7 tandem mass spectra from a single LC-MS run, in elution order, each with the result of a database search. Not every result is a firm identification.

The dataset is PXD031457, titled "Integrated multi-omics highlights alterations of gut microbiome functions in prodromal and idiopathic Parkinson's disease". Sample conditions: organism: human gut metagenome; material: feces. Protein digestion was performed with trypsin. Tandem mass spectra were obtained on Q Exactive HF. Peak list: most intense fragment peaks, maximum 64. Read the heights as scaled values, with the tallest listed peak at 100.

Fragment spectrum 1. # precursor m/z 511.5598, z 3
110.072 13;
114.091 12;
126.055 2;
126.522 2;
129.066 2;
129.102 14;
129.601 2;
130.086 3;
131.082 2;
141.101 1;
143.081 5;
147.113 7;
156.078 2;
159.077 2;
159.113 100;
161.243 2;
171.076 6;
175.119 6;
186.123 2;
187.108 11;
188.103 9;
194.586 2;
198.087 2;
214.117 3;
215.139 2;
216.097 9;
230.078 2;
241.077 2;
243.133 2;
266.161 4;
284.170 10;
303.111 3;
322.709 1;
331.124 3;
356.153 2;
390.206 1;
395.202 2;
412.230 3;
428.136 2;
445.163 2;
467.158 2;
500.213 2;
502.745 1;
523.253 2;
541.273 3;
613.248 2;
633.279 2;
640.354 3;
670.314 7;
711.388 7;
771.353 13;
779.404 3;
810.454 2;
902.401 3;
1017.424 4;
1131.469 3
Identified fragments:
147.11,y1
284.17,y2
412.23,y3
541.27,y4
670.31,y5
771.35,y6
902.40,y7
1017.42,y8
1131.47,y9
187.11,b2
129.10,y1-H2O
130.09,y1-NH3
266.16,y2-H2O
395.20,y3-NH3
523.25,y4-H2O
500.21,y8-H2O++
613.25,b6-H2O
159.11,a2
186.12,internal-VN-CO
188.10,internal-NT-CO
198.09,internal-NT-H2O
214.12,internal-VN
216.10,internal-NT
230.08,internal-ND
331.12,internal-TND
445.16,internal-NTND
110.07,immonium H
Best hit: SVNTNDMTEEQHK
Est. probability: 0.99
Competing matches: none
Formula: C60H97N19O26S
Neutral mass: 1531.658 Da

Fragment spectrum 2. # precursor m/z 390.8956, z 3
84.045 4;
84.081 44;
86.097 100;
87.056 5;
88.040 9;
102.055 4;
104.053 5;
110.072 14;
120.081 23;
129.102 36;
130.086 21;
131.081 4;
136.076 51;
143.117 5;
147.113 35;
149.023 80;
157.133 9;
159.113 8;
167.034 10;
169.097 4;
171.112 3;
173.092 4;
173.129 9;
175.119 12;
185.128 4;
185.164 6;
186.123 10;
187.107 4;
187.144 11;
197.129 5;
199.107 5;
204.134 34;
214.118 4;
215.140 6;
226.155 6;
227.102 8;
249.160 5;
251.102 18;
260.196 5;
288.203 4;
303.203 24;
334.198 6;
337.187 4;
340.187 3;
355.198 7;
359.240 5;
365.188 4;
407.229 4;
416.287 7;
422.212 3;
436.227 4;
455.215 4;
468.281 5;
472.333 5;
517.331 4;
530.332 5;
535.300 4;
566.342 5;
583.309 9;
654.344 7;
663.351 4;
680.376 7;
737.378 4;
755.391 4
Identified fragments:
147.11,y1
204.13,y2
303.20,y3
416.29,y4
517.33,y5
226.16,b2
355.20,b3
468.28,b4
583.31,b5
654.34,b6
755.39,b7
129.10,y1-H2O
130.09,y1-NH3
186.12,y2-H2O
187.11,y2-NH3
337.19,b3-H2O
169.10,b3-H2O++
737.38,b7-H2O
340.19,internal-PEL
455.22,internal-PELD
84.05,immonium E-H2O
84.08,immonium K-NH3
86.10,immonium L/I
88.04,immonium D
102.06,immonium E
Best hit: KPELDATIVGK
Est. probability: 0.99
Competing matches: none
Formula: C52H91N13O17
Neutral mass: 1169.665 Da

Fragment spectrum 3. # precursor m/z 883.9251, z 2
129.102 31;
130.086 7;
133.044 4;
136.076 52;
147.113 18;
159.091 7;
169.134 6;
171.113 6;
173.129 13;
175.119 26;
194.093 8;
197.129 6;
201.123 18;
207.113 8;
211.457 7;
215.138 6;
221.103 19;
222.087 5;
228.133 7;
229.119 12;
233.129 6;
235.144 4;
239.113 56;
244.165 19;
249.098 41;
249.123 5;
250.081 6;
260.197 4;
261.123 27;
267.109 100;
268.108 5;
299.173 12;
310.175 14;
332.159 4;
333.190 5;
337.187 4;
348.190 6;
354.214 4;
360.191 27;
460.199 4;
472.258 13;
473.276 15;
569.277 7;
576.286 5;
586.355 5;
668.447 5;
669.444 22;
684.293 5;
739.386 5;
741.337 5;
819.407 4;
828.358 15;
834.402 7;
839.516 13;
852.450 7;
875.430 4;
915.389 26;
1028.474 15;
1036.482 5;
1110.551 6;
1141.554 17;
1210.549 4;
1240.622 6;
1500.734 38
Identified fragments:
147.11,y1
310.18,y2
569.28,y4
684.29,y5
828.36,y7
915.39,y8
1028.47,y9
1141.55,y10
1240.62,y11
1500.73,y13
267.11,b2
739.39,b6
852.45,b7
129.10,y1-H2O
130.09,y1-NH3
249.10,b2-H2O
239.11,a2
173.13,internal-IS-CO
201.12,internal-IS
233.13,internal-PY-CO
261.12,internal-PY
360.19,internal-PYV
473.28,internal-PYVI
133.04,immonium C(cam)
136.08,immonium Y
Best hit: HEPYVIISSGDC(cam)VYK
Est. probability: 0.99
Competing matches: none
Formula: C79H119N19O25S
Neutral mass: 1765.836 Da

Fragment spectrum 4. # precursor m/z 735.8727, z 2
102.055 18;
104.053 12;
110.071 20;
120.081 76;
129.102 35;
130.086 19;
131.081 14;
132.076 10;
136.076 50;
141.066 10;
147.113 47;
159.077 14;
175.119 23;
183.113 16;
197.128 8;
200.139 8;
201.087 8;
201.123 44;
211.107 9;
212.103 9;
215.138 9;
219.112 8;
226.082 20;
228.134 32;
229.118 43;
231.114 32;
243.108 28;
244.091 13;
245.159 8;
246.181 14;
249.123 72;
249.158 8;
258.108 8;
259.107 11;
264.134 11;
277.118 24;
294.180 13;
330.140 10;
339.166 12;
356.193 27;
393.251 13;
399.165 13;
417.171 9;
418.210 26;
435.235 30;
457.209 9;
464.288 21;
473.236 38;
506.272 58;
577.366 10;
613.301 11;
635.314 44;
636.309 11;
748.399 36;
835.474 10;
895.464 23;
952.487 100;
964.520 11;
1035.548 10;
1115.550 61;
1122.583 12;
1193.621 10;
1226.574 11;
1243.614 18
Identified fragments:
175.12,y1
435.24,y3
506.27,y4
635.31,y5
748.40,y6
895.46,y7
952.49,y8
1115.55,y9
1243.61,y10
228.13,b2
356.19,b3
418.21,y3-NH3
1226.57,y10-NH3
613.30,y10-H2O++
211.11,b2-NH3
339.17,b3-NH3
200.14,a2
201.09,internal-EA
243.11,internal-NQ
102.06,immonium E
120.08,immonium F
136.08,immonium Y
Best hit: INQYGFIEAPYR
Est. probability: 0.99
Competing matches: none
Formula: C69H99N17O19
Neutral mass: 1469.731 Da

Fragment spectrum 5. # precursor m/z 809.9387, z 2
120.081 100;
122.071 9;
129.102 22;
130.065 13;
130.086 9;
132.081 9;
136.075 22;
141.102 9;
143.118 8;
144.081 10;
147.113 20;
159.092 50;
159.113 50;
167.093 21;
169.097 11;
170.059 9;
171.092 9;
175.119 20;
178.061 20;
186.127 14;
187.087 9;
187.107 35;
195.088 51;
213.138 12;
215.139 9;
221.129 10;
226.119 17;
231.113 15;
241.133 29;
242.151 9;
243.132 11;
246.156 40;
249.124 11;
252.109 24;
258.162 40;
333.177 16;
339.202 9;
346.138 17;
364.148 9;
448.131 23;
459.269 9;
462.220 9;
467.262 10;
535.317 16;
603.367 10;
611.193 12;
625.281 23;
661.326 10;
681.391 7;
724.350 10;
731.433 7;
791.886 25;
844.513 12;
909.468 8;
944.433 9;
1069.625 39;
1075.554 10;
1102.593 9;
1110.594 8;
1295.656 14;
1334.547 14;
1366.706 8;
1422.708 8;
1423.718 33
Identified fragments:
147.11,y1
603.37,y5
731.43,y6
844.51,y7
1069.63,y9
535.32,y9++
187.11,b2
129.10,y1-H2O
130.09,y1-NH3
169.10,b2-H2O
159.11,a2
339.20,internal-PQL
346.14,internal-FTD-H2O
364.15,internal-FTD
467.26,internal-PQLQ
681.39,internal-PQLQTL
120.08,immonium F
Best hit: SVFTDPQLQTLIEK
Est. probability: 0.90
Competing matches: none
Formula: C73H119N17O24
Neutral mass: 1617.863 Da

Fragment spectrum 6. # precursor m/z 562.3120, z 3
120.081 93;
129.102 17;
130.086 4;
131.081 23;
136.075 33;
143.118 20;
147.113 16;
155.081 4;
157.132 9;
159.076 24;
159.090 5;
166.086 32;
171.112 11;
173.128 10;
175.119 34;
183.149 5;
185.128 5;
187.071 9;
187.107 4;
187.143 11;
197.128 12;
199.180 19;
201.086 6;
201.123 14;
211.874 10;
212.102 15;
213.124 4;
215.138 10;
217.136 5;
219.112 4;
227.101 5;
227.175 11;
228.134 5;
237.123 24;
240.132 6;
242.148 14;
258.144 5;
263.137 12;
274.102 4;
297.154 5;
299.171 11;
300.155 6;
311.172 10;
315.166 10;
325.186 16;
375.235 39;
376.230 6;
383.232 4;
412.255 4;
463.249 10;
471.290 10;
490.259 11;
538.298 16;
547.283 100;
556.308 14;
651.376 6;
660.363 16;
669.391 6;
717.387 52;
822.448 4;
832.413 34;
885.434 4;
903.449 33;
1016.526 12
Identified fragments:
175.12,y1
375.24,y3
490.26,y4
547.28,y5
660.36,y6
717.39,y7
832.41,y8
903.45,y9
1016.53,y10
159.08,b2
258.14,b3
315.17,b4
556.31,b7
669.39,b8
237.12,y4-NH3++
885.43,y9-H2O
240.13,b3-H2O
297.15,b4-H2O
538.30,b7-H2O
651.38,b8-H2O
131.08,a2
143.12,internal-AV-CO
157.13,internal-AL-CO
171.11,internal-AV
173.13,internal-TV-CO
185.13,internal-AL
187.07,internal-AD
199.18,internal-LL-CO
201.12,internal-TV
227.18,internal-LL
228.13,internal-AVG
242.15,internal-IGA
274.10,internal-GDT
299.17,internal-GIGA
300.16,internal-LAD
Best hit: SAVGIGALLADGIGDTVR
Est. probability: 0.99
Competing matches: none
Formula: C72H125N21O25
Neutral mass: 1683.914 Da

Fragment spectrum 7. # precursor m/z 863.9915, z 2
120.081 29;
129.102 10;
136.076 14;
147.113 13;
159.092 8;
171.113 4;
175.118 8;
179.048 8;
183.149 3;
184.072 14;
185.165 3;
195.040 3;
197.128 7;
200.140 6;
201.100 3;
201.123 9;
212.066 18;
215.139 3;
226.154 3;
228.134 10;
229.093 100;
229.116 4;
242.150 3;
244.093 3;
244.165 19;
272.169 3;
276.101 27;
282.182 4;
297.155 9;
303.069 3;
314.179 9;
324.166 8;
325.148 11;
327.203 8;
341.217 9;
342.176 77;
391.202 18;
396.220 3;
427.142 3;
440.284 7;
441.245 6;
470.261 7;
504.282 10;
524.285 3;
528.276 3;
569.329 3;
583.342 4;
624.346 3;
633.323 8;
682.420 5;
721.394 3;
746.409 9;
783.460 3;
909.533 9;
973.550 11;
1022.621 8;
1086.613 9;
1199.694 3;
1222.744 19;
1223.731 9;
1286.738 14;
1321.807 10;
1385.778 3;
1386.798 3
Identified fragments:
147.11,y1
244.17,y2
391.20,y3
504.28,y4
633.32,y5
746.41,y6
973.55,y8
1086.61,y9
1199.69,y10
1286.74,y11
229.09,b2
342.18,b3
441.25,b4
528.28,b5
129.10,y1-H2O
226.15,y2-H2O
327.20,y3-CH4SO
440.28,y4-CH4SO
569.33,y5-CH4SO
909.53,y8-CH4SO
1022.62,y9-CH4SO
1222.74,y11-CH4SO
1321.81,y12-CH4SO
212.07,b2-NH3
324.17,b3-H2O
325.15,b3-NH3
201.10,a2
314.18,a3
200.14,internal-NL-CO
201.12,internal-SL
228.13,internal-NL
341.22,internal-LIN
470.26,internal-NLLE
Best hit: NNLVSLINLLELM(ox)PK
Est. probability: 0.65
Competing matches: NNIVSLINLLELM(ox)PK, probability 0.35
The sequence fits with Ile and with Leu.
Neutral mass: 1725.968 Da